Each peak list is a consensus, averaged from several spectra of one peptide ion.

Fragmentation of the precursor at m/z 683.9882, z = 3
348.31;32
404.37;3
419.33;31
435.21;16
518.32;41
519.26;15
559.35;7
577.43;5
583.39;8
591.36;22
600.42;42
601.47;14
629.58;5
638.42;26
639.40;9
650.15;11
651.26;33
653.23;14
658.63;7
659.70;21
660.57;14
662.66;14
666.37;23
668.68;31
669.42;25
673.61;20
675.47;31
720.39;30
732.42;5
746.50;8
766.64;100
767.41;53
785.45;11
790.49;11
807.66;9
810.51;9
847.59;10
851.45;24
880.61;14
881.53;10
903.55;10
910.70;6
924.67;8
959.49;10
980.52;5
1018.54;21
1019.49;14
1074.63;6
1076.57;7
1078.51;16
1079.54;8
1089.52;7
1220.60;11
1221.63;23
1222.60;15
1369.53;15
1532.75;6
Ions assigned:
y2 +QK[+144.1021]	419.33
y3 +V	518.32
y5 +EY	810.51
y8²⁺ +C[+57.0215]ND	600.42
b4	591.36
b5 +E	720.39
b6 +M	851.45
b10	1369.53
b11 +Y	1532.75
b11²⁺	766.64
b12-H2O²⁺	807.66
b13²⁺ or y13-NH3²⁺	880.61
y3+i	519.26
Interpretation: [+144.1021]-EAFVEMC[+57.0215]NDEYVQK[+144.1021]
Estimated confidence: firm
Modified residues: an iTRAQ 4-plex tag on the N-terminus, carbamidomethylation on C7 and an iTRAQ 4-plex tag on K14
Molecular formula: C83[13C]6H136N20[15N]2O29S2
Share of listed intensity explained: 36%
Bond coverage: 7 of 13
From protein: Geranylgeranyl diphosphate reductase, chloroplastic (CHLP, Q9CA67)
Location: 409-422

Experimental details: Material from Arabidopsis thaliana was analysed. The fragmentation method was CID. Fragments were measured at unit resolution, so match them within 0.5 m/z.